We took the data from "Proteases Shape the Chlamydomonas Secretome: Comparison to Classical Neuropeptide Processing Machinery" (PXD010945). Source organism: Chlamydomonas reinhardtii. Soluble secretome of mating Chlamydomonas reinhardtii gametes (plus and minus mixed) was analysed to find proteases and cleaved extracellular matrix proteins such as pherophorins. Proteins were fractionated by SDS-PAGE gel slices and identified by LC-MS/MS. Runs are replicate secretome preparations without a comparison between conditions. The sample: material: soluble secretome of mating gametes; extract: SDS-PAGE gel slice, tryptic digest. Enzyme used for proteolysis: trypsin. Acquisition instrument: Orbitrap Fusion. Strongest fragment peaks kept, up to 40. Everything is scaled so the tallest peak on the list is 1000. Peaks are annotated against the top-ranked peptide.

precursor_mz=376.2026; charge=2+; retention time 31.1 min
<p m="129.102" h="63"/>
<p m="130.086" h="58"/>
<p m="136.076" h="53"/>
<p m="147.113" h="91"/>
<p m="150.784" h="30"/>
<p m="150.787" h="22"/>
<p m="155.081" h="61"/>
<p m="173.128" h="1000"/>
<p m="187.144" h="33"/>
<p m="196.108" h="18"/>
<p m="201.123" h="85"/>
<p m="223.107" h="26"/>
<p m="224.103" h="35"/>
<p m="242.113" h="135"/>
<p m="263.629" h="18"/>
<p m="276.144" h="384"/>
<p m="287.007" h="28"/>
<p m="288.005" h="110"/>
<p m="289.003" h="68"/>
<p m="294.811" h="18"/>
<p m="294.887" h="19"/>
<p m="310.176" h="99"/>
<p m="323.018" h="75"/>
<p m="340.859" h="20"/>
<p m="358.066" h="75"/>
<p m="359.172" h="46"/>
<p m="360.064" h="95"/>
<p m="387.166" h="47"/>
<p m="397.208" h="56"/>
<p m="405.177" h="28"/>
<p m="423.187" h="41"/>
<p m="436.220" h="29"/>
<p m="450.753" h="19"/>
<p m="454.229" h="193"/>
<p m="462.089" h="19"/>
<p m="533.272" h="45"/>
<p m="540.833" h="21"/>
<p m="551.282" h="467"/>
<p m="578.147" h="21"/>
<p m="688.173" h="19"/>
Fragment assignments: 147.113 -> y1 | 310.176 -> y2 | 397.208 -> y3 | 454.229 -> y4 | 551.282 -> y5 | 276.144 -> y5^2 | 201.123 -> b2 | 129.102 -> y1-H2O | 130.086 -> y1-NH3 | 436.220 -> y4-H2O | 533.272 -> y5-H2O | 173.128 -> a2 | 155.081 -> int(PG) | 224.103 -> int(PGS-H2O) | 242.113 -> int(PGS) | 405.177 -> int(PGSY) | 136.076 -> imm(Y)
Suggested sequence: SLPGSYK (99%)
Modifications: none; Precursor mass error: -0.7 ppm; Bond coverage: 5 of 6; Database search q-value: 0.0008; Protein's organism: Chlamydomonas reinhardtii; Stretches of unproven order: S1-L2